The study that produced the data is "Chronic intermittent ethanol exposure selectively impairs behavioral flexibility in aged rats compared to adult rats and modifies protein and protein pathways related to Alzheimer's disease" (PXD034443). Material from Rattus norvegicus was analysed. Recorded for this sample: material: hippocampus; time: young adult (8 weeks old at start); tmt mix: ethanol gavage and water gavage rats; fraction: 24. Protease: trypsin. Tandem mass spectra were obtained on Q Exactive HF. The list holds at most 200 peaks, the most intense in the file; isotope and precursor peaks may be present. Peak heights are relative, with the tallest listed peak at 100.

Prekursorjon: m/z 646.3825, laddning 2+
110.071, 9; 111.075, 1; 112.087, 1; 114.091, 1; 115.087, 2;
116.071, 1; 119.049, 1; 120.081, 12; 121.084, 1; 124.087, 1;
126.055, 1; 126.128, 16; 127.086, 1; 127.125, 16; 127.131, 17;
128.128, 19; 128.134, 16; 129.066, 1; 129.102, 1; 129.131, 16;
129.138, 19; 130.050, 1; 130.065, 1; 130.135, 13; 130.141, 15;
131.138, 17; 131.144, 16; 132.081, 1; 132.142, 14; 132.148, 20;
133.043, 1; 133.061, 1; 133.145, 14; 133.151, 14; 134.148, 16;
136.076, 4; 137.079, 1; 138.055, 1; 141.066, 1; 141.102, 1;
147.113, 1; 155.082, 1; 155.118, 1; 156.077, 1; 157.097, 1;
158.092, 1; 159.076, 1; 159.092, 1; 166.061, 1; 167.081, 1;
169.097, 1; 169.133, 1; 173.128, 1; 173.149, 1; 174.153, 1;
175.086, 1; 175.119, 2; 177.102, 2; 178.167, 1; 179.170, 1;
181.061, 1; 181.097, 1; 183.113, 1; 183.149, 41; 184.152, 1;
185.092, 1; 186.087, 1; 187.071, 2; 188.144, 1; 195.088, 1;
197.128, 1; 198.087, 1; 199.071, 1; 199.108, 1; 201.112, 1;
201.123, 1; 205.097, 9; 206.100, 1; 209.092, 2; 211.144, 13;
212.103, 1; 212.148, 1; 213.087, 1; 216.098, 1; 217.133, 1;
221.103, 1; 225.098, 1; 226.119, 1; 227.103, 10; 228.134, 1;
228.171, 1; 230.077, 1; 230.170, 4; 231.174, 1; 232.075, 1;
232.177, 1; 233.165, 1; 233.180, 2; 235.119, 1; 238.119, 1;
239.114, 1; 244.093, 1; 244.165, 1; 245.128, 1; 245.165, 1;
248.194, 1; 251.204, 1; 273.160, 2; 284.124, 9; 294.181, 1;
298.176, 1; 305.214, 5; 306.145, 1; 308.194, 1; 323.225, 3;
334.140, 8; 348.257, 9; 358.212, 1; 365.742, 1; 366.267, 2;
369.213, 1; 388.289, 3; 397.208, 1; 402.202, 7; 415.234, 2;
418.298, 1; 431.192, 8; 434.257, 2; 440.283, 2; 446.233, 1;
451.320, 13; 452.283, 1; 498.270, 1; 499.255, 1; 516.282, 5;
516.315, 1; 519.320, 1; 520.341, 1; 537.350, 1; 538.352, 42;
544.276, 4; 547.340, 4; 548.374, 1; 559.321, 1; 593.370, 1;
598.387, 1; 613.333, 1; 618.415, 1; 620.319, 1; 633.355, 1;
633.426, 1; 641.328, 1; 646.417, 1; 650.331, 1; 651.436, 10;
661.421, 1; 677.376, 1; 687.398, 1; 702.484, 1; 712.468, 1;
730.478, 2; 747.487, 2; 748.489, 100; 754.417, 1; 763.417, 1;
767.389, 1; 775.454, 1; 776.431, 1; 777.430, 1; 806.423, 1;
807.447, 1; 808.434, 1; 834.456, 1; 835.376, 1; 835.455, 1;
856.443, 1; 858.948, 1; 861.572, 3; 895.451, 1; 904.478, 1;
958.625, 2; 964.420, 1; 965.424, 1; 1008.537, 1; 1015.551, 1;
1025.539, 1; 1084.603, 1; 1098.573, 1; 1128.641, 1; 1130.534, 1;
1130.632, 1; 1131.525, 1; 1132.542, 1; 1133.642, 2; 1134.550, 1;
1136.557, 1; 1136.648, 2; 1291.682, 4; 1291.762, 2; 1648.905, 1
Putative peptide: FGEPIPISK[TMTpro]
Confidence in the match: firm
Modifications: a TMTpro tag on K9 | Calculated mass: 1290.7508 Da | Error: -0.3 ppm | Backbone bonds with an ion: 7 of 8 | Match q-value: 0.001 | From protein: Fumarylacetoacetase (Fah, P25093) | Position in protein: 212-220 | Neutral mass: 1290.750 Da | Order taken from the database: F1-G2
Marked peaks:
immonium F 120.081
immonium F 13C 121.084
reporter 126.128
reporter 127.125
reporter 127.131
reporter 128.128
reporter 128.134
reporter 129.131
reporter 129.138
reporter 130.135
reporter 130.141
reporter 131.138
reporter 131.144
reporter 132.142
reporter 132.148
reporter 133.145
reporter 133.151
reporter 134.148
internal-GE-CO 159.076
internal-IS-CO 173.128
a2 177.102
internal-IS-H2O 183.113
internal-PI-CO 183.149
internal-PI-CO 13C 184.152
internal-GE 187.071
internal-EP-CO 199.108
internal-IS 201.123
b2 205.097
b2 13C 206.100
internal-EP-H2O 209.092
internal-PI 211.144
internal-PI 13C 212.148
internal-EP 227.103
internal-GEP 284.124
internal-PIS 298.176
intact tag 305.214
a3 306.145
internal-PIP 308.194
b3 334.140
y4-H2O++ 365.742
internal-GEPI 397.208
b4 431.192
y1 451.320
a5 516.282
y2-H2O 520.341
y2 538.352
b5 544.276
a6 613.333
y3-H2O 633.426
b6 641.328
y3 651.436
y4-H2O 730.478
y4 748.489
b7 754.417
y5 861.572
y6 958.625
p 1291.762